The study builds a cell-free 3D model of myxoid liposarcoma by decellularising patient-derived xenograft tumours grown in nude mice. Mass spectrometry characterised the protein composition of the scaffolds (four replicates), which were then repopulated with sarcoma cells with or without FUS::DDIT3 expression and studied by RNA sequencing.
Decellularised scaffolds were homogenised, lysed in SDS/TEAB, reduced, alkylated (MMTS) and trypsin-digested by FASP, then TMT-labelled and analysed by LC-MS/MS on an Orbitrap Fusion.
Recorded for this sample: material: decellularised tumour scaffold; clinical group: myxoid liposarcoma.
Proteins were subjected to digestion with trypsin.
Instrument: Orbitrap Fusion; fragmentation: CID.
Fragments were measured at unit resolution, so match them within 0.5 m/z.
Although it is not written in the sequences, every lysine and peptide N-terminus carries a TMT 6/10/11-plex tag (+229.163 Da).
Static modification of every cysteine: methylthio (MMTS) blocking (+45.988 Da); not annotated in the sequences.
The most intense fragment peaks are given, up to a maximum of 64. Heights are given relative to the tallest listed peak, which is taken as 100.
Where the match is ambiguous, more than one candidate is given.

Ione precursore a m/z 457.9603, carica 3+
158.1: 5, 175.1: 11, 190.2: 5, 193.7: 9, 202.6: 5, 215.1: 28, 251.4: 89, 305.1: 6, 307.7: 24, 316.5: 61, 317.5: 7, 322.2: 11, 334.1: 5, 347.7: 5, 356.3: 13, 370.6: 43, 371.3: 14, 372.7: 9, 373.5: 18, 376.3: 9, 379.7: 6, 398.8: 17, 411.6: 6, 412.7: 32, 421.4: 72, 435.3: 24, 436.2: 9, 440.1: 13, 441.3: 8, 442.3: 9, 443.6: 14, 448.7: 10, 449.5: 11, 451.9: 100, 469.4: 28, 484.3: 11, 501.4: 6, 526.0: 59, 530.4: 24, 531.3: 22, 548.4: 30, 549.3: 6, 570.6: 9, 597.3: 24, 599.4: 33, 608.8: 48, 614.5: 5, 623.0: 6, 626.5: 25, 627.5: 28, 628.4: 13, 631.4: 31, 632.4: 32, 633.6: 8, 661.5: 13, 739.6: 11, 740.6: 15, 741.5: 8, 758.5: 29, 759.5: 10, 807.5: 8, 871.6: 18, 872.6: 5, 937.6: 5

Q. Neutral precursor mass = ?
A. Neutral mass = 3 × (m/z − 1.00728) = 1370.859 Da.

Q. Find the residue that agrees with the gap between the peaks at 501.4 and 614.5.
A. The gap is 113.1, which matches leucine or isoleucine (L/I), residue mass 113.1.

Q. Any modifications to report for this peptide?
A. No reportable modification.

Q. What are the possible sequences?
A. RDLPLLLFR
Conf.: 0.99

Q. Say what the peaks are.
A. 158.1 -> y1-17 | 175.1 -> y1 | 193.7 -> b1^2+ | 251.4 -> b2^2+ | 305.1 -> y2-17 | 307.7 -> b3^2+ | 322.2 -> y2 | 356.3 -> b4^2+ | 379.7 -> y6^2+ | 412.7 -> b5^2+ | 435.3 -> y3 | 469.4 -> b6^2+ | 484.3 -> b2-17 | 501.4 -> b2 | 526.0 -> b7^2+ | 548.4 -> y4 | 549.3 -> y4 isotope | 597.3 -> b3-17 | 599.4 -> b8^2+ | 614.5 -> b3 | 661.5 -> y5 | 758.5 -> y6 | 759.5 -> y6 isotope | 807.5 -> b5-17 | 871.6 -> y7 | 872.6 -> y7 isotope | 937.6 -> b6

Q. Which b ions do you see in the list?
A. b1, b2, b3, b4, b5, b6, b7 and b8.